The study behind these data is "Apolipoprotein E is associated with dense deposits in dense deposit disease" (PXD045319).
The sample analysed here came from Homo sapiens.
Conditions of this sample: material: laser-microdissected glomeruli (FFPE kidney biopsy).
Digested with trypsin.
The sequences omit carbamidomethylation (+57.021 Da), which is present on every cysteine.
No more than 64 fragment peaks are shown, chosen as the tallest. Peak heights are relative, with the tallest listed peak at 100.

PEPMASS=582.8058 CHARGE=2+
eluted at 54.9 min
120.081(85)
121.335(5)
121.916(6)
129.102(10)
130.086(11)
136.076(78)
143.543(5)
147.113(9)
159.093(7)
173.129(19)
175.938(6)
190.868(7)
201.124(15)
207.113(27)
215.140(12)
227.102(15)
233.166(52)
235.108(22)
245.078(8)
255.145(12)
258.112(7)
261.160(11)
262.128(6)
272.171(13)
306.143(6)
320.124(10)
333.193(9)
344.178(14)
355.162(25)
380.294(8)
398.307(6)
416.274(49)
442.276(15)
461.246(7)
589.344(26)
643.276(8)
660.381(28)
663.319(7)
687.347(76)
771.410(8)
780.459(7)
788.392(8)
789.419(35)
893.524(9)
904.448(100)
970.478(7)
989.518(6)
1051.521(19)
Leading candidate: LFDQ(+0.98)AFGLPR (high, 99%)
Formula: C55H81N13O15; Mass error: -0.4 ppm; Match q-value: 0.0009; Source protein: Heat shock protein beta-1 (HSPB1, P04792); Position in protein: 28-37; Species: Homo sapiens; Order taken from the database: G7-L8, P9-R10
Peaks accounted for: 272.171 -> y2; 442.276 -> y4; 589.344 -> y5; 660.381 -> y6; 789.419 -> y7; 904.448 -> y8; 1051.521 -> y9; 261.160 -> b2; 255.145 -> y2-NH3; 233.166 -> a2; 245.078 -> internal-DQ(+0.98); 120.081 -> imm(F)